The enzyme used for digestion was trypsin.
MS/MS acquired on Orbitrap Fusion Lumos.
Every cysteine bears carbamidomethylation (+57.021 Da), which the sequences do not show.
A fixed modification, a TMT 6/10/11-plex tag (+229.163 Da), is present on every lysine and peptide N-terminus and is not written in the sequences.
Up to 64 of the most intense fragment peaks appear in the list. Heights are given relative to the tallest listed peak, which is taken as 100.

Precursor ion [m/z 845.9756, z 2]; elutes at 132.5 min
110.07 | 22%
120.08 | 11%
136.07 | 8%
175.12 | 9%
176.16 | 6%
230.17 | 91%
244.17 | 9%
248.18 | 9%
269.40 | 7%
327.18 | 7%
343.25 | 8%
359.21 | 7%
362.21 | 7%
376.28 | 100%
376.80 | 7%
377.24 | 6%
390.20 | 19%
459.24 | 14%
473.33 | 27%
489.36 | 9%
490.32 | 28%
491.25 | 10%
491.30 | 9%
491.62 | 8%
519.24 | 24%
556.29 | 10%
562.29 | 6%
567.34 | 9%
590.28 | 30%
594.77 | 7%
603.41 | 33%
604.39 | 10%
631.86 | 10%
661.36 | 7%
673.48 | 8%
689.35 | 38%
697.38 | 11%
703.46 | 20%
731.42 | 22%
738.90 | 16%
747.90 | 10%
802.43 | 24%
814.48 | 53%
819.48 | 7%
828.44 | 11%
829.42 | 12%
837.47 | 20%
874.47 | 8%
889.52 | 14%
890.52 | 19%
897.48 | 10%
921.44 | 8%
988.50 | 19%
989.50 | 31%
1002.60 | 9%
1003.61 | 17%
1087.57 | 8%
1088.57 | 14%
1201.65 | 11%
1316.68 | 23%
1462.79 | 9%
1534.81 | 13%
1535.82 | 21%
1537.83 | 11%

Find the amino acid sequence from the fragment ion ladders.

In neutral form, the 2+ precursor at m/z 845.9756 has a mass of 1689.937 Da.

Reading from the C-terminal end, the y series starts at water plus a proton (19.018):
y1 376.28: +357.26 = K(+229.16)
y2 491.30: +115.02 = D
y3 604.39: +113.09 = L/I
y4 703.46: +99.07 = V
y(n) 889.52: +186.06 = a gap that could be W, or A + D, or E + G
y(n) 1002.60: +113.08 = L/I
MH+ exceeds the last y ion by 688.34, corresponding to a gap that this step does not resolve

b series read N-terminus first; origin at a proton (1.007):
b1 390.20: +389.19 = C(+57.02) with the terminal +229.16
b2 519.24: +129.04 = E
b3 590.28: +71.04 = A
b4 689.35: +99.07 = V
b5 802.43: +113.08 = L/I
b(n) 988.50: +186.07 = a gap that could be W, or A + D, or E + G
b(n) 1087.57: +99.07 = V
Gap from the last b ion to MH+ - H2O: 585.36 = a gap that this step does not resolve

Partial sequence: CEAVL{186.07}VLDK. I and L are not distinguished.

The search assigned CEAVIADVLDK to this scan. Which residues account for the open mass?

186.07: AD, 186.064 by calculation
The whole peptide comes to 1689.938 Da, against 1689.937 measured.

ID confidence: confident
Fragment assignments: {"y1 +K": 376.28, "y2 +D": 491.30, "y3 +L": 604.39, "y4 +V": 703.46, "y6 +AD": 889.52, "y7 +I": 1002.60, "b1 +C": 390.20, "b2 +E": 519.24, "b3 +A": 590.28, "b4 +V": 689.35, "b5 +I": 802.43, "b7 +AD": 988.50, "b8 +V": 1087.57, "a1": 362.21, "a2": 491.25, "a3": 562.29, "a4": 661.36, "cleaved tag": 230.17}